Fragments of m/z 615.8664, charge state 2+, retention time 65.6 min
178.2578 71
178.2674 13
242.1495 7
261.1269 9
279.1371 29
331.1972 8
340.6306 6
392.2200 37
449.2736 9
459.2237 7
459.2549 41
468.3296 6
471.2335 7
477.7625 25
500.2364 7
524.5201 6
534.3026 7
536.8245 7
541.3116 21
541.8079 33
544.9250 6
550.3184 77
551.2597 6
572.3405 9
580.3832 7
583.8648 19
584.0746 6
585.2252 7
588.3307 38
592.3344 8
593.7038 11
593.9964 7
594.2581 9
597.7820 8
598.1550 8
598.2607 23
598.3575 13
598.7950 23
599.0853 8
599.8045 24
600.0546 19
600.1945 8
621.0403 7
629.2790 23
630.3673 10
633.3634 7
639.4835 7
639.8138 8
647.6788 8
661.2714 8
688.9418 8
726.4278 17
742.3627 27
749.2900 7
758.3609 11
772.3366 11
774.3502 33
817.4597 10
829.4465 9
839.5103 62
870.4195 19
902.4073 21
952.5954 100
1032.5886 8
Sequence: VVIRGNSIIM[+15.9949]L
Conf.: 0.99
Other contenders: none in contention
Modified residues: oxidation on M10
Molecular formula: C54H99N15O15S
Calculated mass: 1229.7166 Da
Precursor error: +1.4 ppm
Matched intensity: 38%
Backbone bonds with an ion: 7 of 10
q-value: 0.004
Source protein: Small nuclear ribonucleoprotein G (SNRPG, P62308)
Protein positions: 60-70
Protein's organism: Homo sapiens
Measured neutral mass: 1229.718 Da
Order not shown by the fragments: I3-R4, G5-N6
Marked peaks:
y2-H2O: 261.1269
y2: 279.1371
y3: 392.2200
b4: 468.3296
b10-H2O²⁺: 541.3116
b10-NH3²⁺: 541.8079
b10²⁺: 550.3184
parent-CH4SO²⁺: 583.8648
y5: 592.3344
b7: 726.4278
b8: 839.5103
b9: 952.5954
y9: 1032.5886

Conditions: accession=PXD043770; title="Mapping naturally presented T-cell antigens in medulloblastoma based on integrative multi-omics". Taxon: Homo sapiens. The sample: material: brain tumor tissue; clinical group: medulloblastoma; extract: HLA class I immunoprecipitation (W6/32). The peptides under study were measured in the absence of a protease digestion step. These are CID spectra acquired on Orbitrap Fusion Lumos.